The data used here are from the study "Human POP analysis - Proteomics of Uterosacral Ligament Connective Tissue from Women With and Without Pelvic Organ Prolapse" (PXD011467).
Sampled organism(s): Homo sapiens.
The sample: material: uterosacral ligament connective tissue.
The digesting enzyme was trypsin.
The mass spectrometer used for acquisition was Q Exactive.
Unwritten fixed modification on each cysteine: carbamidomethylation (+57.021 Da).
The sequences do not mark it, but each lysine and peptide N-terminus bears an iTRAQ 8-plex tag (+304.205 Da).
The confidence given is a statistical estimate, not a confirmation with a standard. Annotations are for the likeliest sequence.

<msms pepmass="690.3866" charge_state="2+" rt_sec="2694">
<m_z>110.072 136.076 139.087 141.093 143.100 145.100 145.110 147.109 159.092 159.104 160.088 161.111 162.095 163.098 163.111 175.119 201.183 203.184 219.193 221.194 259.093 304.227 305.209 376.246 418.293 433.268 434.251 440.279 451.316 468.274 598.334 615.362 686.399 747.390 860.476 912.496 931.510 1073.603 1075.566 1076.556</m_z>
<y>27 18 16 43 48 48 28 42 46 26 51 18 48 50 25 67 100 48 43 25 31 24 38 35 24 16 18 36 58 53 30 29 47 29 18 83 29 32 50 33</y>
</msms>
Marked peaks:
- y1, 175.12
- y5, 615.36
- y6, 686.40
- y8, 912.50
- b1, 468.27
- y5-NH3, 598.33
- a1, 440.28
- Y immonium, 136.08
First choice: YPEAPPFVR
Confidence: 99%
Close rivals: none
Precursor error: +2.5 ppm; Intensity explained: 24%; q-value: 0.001; Taxon: Homo sapiens; Precursor neutral mass: 1378.759 Da; Residues whose order the peaks leave open: P2-E3, P5-V8